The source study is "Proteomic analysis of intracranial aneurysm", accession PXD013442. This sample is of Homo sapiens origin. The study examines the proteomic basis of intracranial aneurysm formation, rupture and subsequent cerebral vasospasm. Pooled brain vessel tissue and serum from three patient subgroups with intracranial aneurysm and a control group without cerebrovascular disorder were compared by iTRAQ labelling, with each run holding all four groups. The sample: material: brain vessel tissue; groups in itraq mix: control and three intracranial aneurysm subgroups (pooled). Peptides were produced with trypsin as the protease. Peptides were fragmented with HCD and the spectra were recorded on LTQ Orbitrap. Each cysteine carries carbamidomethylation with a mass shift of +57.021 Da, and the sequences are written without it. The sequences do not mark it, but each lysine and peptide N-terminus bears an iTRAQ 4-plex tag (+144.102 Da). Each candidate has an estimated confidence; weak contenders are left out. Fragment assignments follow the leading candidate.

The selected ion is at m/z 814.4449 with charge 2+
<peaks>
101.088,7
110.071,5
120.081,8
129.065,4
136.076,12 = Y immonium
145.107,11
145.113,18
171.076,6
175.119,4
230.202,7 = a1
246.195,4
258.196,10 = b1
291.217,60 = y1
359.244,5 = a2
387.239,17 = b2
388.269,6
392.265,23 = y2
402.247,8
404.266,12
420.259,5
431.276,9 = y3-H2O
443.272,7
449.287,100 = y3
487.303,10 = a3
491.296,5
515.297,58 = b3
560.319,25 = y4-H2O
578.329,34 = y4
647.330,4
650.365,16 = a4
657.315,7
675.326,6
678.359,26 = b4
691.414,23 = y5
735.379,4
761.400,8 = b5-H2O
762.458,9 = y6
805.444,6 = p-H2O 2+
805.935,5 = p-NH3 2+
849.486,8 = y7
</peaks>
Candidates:
1. LEQYTSAIEGTK	0.99
Modifications: only the fixed ones | Formula: C66[13C]6H118N16[15N]2O24 | Calculated monoisotopic mass: 1626.8708 Da | Matched intensity: 78% | Cleavages seen: 11 of 11 | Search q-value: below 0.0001 | Source protein: Caldesmon (CALD1, Q05682) | Protein's organism: Homo sapiens | Observed mass: 1626.875 Da